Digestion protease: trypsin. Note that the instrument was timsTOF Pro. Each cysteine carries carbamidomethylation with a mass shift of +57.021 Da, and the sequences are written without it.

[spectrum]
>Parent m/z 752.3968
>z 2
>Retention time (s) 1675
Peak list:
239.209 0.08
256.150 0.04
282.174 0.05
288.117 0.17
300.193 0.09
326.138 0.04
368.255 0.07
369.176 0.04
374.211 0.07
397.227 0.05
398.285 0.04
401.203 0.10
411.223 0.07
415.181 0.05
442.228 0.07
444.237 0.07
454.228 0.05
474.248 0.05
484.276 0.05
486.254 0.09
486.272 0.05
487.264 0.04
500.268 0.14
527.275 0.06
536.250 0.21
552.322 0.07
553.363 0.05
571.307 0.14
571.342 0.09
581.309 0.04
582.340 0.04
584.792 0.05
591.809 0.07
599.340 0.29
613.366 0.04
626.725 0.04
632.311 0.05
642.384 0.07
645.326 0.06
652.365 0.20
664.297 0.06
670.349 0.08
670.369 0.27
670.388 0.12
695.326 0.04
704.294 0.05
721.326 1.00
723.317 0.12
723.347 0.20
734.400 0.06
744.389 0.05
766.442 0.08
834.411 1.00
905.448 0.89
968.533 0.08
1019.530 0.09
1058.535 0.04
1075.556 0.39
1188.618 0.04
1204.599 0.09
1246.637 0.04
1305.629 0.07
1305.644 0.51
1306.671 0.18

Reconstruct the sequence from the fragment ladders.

The precursor ion (m/z 752.3968, charge 2+) has a neutral mass of 1502.779 Da.

y ions read from the C-terminal end; the starting point is water plus a proton (19.018):
y? 536.250: +517.232 = a gap (residues unknown)
y? 664.297: +128.047 = Q
y? 721.326: +57.029 = G
y? 834.411: +113.085 = L/I
y? 905.448: +71.037 = A
y? 1075.556: +170.108 = perhaps A + V, or G + L/I (order unknown)
y? 1204.599: +129.043 = E
y? 1305.644: +101.045 = T
Beyond the last y ion, up to the whole peptide (MH+): 198.14 = a gap consistent with V + V

b series, reading in from the N-terminus, initial value a proton (1.007):
b? 300.193: +299.186 = a gap (residues unknown)
b? 486.254: +186.061 = perhaps W, or A + D, or E + G (order unknown)
b? 599.340: +113.086 = L/I
b? 670.369: +71.029 = A
b? 968.533: +298.164 = a gap (residues unknown)
MH+ minus water minus the last b ion: 517.24 = a gap (residues unknown)

From b 486.254, y 1075.556 and the neutral mass: 57.02 = G

Combined: [198.14 Da]TEGLALGQ[517.232 Da]. These steps give only the mass of each gap. Mass does not tell L from I, so L stands for either.

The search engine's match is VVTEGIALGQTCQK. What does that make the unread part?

VV weighs 198.137, for the gap of 198.14.
TC[+57.0215]QK weighs 517.232, for the gap of 517.232.
The peptide's calculated mass is 1502.776 Da.

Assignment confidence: high, 99%
Identified fragments: 536.250 = y4+, 664.297 = y5+, 721.326 = y6+, 834.411 = y7+, 905.448 = y8+, 1075.556 = y10+, 1204.599 = y11+, 1305.644 = y12+, 300.193 = b3+, 486.254 = b5+, 599.340 = b6+, 670.369 = b7+, 968.533 = b10+, 704.294 = y6-NH3+, 1058.535 = y10-NH3+, 411.223 = b4-H2O+, 652.365 = b7-H2O+, 571.342 = a6+, 642.384 = a7+, 288.117 = int TEG, 401.203 = int TEGI